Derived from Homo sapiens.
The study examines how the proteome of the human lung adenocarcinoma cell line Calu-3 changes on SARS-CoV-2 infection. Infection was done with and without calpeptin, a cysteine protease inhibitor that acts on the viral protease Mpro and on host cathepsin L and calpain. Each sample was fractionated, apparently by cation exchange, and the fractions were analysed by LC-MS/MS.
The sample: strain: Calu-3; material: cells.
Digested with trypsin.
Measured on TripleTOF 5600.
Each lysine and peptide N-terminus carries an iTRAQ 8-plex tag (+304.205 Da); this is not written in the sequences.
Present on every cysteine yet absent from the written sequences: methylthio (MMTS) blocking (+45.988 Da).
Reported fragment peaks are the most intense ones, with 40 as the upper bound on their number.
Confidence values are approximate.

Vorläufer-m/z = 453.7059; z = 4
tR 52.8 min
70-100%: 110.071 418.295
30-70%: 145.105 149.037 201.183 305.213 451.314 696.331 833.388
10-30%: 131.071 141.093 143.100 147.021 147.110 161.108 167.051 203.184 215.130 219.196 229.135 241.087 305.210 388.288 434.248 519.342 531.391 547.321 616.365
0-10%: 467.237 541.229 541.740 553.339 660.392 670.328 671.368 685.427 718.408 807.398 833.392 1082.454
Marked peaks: y1 (451.314), b1 (434.248), b3 (696.331), b4 (833.392), b6^2 (541.229), a2 (519.342), immonium H (110.071), whole tag (305.210)
Match: ELCHVCCMK
Estimated confidence: near certain
PTMs: only the fixed ones; Molecular formula: C59[13C]14H126N18[15N]2O18S7; Theoretical neutral mass: 1810.8014 Da; Intensity explained: 27%; Cleavages seen: 5 of 8; Protein match: Disintegrin and metalloproteinase domain-containing protein 10 (ADAM10, O14672); Position in protein: 592-600; Measured neutral mass: 1810.794 Da; Order taken from the database: L2-C3, V5-C6, C7-M8